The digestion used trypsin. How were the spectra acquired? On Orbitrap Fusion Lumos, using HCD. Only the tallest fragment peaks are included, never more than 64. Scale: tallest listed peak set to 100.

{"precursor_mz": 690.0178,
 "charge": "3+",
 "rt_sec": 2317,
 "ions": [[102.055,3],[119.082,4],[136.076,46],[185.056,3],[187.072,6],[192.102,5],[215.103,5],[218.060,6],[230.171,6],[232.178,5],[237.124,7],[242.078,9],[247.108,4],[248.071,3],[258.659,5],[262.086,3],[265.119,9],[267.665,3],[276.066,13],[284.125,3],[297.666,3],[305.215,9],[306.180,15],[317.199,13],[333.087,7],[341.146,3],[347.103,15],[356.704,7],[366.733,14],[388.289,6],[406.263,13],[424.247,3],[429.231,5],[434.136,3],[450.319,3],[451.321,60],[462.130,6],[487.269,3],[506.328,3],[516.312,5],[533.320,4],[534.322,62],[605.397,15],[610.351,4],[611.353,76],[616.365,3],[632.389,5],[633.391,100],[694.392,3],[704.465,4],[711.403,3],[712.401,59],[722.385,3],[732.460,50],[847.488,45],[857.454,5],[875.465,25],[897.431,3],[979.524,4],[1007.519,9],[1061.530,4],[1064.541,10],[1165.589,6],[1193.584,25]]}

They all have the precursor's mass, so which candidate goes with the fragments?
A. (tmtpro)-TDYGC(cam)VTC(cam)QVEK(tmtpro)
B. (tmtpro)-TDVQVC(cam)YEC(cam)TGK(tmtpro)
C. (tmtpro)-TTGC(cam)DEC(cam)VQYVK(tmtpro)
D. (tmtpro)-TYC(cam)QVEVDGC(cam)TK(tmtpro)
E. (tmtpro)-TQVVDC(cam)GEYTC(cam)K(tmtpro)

Best fit: E
b and y ions that find a matching peak: 2 for A, 5 for B, 2 for C, 4 for D and 15 for E.

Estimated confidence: 0.99
Explained peaks:
* 102.055 = E immonium
* 136.076 = Y immonium
* 187.072 = int GE
* 215.103 = int VD
* 218.060 = int C(cam)G
* 237.124 = int YT-CO
* 247.108 = int YT-H2O
* 248.071 = int DC(cam)-CO
* 262.086 = int TC(cam)
* 265.119 = int YT
* 276.066 = int DC(cam)
* 297.666 = y2-NH3 2+
* 305.215 = whole tag
* 306.180 = y2 2+
* 333.087 = int DC(cam)G
* 347.103 = int C(cam)GE
* 356.704 = y3 2+
* 406.263 = b1
* 429.231 = y4-H2O 2+
* 451.321 = y1
* 462.130 = int DC(cam)GE
* 506.328 = a2
* 516.312 = b2-H2O
* 534.322 = b2
* 605.397 = a3
* 611.353 = y2
* 616.365 = b3-NH3
* 633.391 = b3
* 694.392 = y3-H2O
* 704.465 = a4
* 712.401 = y3
* 732.460 = b4
* 847.488 = b5
* 857.454 = y4-H2O
* 875.465 = y4
* 979.524 = a6
* 1007.519 = b6
* 1061.530 = y6
* 1064.541 = b7
* 1165.589 = a8
* 1193.584 = b8